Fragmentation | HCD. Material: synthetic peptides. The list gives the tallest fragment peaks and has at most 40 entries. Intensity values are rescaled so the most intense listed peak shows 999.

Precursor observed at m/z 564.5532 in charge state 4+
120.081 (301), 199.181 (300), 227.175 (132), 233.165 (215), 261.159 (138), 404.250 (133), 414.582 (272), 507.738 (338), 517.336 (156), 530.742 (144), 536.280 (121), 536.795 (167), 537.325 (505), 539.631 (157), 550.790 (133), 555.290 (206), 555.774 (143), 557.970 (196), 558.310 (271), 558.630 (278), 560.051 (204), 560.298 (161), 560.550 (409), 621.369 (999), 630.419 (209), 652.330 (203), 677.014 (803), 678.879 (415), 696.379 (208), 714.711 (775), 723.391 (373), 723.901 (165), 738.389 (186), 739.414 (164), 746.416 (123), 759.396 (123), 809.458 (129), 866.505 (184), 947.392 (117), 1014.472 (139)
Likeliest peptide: IIDHFLC[+57.0215]DPAPLLTLTC[+57.0215]KK - 90%
PTMs: carbamidomethylation on C7 and carbamidomethylation on C17; Formula: C102H167N25O28S2; Mass error: -0.7 ppm; Backbone bonds with an ion: 7 of 18; Stretches of unproven order: D3-L6, P9-A10, P11-L15, T16-K19
Fragment annotation:
F immonium: 120.081
a2: 199.181
b2: 227.175
int(FL-CO): 233.165
int(FL): 261.159
y11³⁺: 414.582
b8²⁺: 507.738
y4: 536.280
y9²⁺: 537.325
precursor-H2O⁴⁺: 560.051
precursor-NH3⁴⁺: 560.298
precursor-NH3⁴⁺ iso1: 560.550
y11²⁺: 621.369
y17³⁺: 677.014
y12²⁺: 678.879
y18³⁺: 714.711
b6: 739.414
b8: 1014.472